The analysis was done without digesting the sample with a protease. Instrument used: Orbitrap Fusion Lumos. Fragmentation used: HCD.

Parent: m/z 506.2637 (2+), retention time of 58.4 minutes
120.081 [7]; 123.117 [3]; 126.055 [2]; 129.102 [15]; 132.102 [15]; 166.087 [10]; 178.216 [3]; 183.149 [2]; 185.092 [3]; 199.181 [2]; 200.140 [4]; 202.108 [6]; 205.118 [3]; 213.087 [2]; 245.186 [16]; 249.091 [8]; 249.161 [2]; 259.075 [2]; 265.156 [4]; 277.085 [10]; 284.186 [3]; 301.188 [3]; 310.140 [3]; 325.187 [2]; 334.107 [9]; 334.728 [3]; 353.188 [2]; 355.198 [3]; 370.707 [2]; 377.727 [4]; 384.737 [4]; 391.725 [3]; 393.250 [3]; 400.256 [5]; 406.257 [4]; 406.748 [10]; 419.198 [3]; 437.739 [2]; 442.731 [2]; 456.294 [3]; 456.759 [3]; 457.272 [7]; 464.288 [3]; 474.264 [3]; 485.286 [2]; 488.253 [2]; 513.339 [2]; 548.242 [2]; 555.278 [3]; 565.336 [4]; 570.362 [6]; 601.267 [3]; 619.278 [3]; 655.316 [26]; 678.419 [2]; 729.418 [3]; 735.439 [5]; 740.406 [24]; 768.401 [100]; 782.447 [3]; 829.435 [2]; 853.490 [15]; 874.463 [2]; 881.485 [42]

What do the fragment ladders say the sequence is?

The precursor is at m/z 506.2637, its charge is 2+, and its neutral mass is 1010.513 Da.

y series, reading in from the C-terminus, initial value water plus a proton (19.018):
y1 166.087: +147.069 = F
y2 265.156: +99.069 = V
y3 393.250: +128.094 = K
y4 464.288: +71.038 = A
y5 565.336: +101.048 = T
y6 678.419: +113.083 = L/I
y7 735.439: +57.020 = G
Remaining mass between the last y ion and MH+: 276.08 = a mass that would fit E + M(+15.99)

b series (read from the N-terminus; start 1.007, a proton):
b2 277.085: +276.078 = a mass that would fit E + M(+15.99)
b3 334.107: +57.022 = G
b5 548.242: +214.135 = a mass that would fit L/I + T
b6 619.278: +71.036 = A
Final b -> MH+ less water: 374.23 = a gap that this step does not resolve

From these steps alone: [gap 276.078]GLTAKVF. Leu and Ile weigh the same, so both are written L.

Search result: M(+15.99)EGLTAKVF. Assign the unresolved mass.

M(+15.99)E weighs 276.078, for the gap of 276.078.
Peptide mass: 1010.511 Da (calculated).

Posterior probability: 0.99
Interpreted peaks: y_1 = 166.087, y_2 = 265.156, y_3 = 393.250, y_4 = 464.288, y_5 = 565.336, y_6 = 678.419, y_7 = 735.439, b_2 = 277.085, b_3 = 334.107, b_5 = 548.242, b_6 = 619.278, b_2-CH4SO = 213.087, b_2-H2O = 259.075, b_6-CH4SO = 555.278, b_6-H2O = 601.267, b_8-CH4SO = 782.447, a_2 = 249.091, precursor-CH4SO(2+) = 474.264, imm F = 120.081